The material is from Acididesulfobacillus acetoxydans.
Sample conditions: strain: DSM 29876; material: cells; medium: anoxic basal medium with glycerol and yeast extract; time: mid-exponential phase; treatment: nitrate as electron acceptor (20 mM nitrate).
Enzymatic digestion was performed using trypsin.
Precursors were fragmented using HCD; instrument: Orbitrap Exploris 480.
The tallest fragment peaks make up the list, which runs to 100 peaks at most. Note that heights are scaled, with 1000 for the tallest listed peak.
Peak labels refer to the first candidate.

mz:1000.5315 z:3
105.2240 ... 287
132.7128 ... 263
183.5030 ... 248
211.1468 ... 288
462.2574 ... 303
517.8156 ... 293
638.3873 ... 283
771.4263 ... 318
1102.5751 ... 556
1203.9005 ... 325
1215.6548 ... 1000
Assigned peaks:
* 462.2574 = y4
* 771.4263 = b6
* 1102.5751 = b9
* 1215.6548 = b10
Ranked matches:
* PRQEFLPYALPLIEEDDIAEVVDSLK (0.60)
* another sequence or form (0.40)
Measured neutral mass: 2998.573 Da